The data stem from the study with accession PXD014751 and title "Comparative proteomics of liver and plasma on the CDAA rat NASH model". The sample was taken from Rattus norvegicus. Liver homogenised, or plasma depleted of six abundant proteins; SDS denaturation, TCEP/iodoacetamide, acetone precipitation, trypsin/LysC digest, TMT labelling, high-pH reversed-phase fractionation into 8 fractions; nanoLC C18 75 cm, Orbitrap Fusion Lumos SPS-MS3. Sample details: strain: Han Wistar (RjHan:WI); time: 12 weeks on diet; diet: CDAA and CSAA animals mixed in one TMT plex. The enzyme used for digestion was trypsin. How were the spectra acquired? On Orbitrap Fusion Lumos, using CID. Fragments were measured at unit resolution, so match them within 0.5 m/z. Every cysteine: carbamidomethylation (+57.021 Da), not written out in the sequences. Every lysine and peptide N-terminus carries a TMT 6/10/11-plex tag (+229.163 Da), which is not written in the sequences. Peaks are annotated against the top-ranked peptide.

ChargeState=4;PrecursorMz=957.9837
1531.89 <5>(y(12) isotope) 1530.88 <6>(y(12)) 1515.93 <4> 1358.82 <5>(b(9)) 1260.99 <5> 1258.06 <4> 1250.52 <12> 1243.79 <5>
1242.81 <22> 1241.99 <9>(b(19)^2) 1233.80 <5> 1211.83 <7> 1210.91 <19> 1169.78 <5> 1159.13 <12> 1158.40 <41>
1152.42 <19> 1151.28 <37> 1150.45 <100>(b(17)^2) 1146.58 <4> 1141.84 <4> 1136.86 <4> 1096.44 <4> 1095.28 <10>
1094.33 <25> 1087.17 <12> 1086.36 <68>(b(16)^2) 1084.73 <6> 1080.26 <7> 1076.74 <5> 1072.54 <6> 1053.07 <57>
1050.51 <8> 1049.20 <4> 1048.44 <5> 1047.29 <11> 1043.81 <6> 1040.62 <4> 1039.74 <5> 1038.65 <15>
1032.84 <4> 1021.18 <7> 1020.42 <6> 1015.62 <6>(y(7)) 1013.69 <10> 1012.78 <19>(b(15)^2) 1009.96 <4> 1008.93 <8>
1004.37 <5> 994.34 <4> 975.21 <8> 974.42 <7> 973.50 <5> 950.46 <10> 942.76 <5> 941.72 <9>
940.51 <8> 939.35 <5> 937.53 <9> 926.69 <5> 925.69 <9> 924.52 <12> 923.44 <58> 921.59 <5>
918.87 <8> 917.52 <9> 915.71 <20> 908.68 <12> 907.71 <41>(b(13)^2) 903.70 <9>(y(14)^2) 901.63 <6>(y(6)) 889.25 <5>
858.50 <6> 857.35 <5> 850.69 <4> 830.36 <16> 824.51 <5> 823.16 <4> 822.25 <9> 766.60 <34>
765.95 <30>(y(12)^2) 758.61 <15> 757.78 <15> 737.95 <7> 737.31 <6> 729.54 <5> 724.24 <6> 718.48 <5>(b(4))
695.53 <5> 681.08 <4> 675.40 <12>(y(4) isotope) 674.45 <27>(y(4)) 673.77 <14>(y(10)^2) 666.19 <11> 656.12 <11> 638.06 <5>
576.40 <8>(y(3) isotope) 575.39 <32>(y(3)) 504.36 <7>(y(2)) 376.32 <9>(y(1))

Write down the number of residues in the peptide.
It has 29 residues.

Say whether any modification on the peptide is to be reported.
Yes. Present: oxidation on M22.

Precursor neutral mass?
The m/z less the proton mass (1.00728), all multiplied by 4, is 3827.906 Da.

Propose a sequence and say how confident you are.
FILDGWHEMDPENPLFQPSPSM[+15.9949]NNLVAQK
How sure: probable, 90%
Close rivals: FILDGWHEM[+15.9949]DPENPLFQPSPSMNNLVAQK [unlikely, 5%]
These differ only in where the modification sits.